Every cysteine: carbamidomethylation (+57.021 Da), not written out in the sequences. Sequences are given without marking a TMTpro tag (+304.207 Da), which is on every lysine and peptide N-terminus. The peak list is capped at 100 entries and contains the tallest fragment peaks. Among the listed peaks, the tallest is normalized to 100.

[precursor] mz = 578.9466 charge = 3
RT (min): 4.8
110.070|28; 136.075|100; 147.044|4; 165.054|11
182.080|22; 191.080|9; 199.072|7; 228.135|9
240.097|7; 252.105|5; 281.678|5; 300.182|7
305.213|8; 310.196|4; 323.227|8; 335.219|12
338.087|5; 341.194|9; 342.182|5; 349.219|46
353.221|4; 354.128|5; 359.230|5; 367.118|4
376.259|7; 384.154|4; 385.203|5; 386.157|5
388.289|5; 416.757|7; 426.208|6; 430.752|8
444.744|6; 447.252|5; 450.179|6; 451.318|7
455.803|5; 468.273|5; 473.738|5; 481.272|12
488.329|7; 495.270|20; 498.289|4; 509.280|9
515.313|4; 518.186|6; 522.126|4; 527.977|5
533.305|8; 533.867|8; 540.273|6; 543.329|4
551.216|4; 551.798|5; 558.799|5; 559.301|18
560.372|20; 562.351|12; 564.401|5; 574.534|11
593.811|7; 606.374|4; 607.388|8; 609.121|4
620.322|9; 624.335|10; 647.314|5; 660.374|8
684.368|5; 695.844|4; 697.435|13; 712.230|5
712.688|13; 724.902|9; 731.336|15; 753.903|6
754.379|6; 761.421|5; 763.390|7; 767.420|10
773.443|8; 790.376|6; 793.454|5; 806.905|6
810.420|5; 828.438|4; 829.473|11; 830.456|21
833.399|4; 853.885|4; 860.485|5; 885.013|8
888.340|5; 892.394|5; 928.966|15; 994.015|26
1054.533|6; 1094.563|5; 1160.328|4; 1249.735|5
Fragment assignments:
mz,ion
182.080,y1
376.259,b1
560.372,b3
697.435,b4
349.219,b4++
860.485,b5
430.752,b5++
495.270,b6++
559.301,b7++
695.844,b10++
593.811,b8-H2O++
110.070,imm H
136.075,imm Y
305.213,cleaved tag
Potential peptides:
1. AIAHYEQSADYY [high, 99%]
Elemental formula: C73[13C]7H112N16[15N]2O25
Monoisotopic mass: 1733.8222 Da
Precursor error: -2.4 ppm
Share of listed intensity explained: 34%
Backbone bonds with an ion: 8 of 11
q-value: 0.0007
Residues whose order the peaks leave open: I2-A3, S8-D10

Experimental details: This sample is of Homo sapiens origin. Cleavage enzyme: trypsin. Acquisition: HCD on Orbitrap Astral.